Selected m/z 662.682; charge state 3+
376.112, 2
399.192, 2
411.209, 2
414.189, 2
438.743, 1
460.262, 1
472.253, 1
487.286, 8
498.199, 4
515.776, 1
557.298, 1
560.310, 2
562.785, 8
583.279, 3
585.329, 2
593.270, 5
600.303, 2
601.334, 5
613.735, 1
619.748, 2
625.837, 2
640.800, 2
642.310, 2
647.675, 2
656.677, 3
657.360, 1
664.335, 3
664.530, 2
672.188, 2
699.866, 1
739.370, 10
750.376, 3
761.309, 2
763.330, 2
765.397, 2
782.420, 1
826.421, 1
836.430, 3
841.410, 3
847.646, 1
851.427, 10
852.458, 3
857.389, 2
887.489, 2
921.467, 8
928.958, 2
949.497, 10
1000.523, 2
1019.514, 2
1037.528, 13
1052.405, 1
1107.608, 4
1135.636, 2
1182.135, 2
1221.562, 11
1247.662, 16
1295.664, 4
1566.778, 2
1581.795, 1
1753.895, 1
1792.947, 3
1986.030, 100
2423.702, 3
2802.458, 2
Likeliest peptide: [Carbamidomethyl]-HDTSLKPISVSYNPATAK
Certainty: 20%
Alternative assignments: H[Carbamidomethyl]DTSLKPISVSYNPATAK (confidence 10%); HD[Carbamidomethyl]TSLKPISVSYNPATAK (confidence 5%)
Positional isomers that this scan does not fully resolve.
Observed mass: 1985.024 Da
Identified fragments for the leading candidate:
ion	m/z
y5	487.286
b4	498.199
b5-H2O	593.270
y6	601.334
p-H2O 3+	656.677
b6	739.370
b13 2+	750.376
b7	836.430
y8	851.427
y17-H2O 2+	887.489
b8	949.497
b9-NH3	1019.514
y10	1037.528
y12	1247.662
p	1986.030

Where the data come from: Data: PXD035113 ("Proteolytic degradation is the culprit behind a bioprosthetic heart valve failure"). Species of origin: Homo sapiens. Proteolytic enzyme: trypsin. Data were collected on maXis.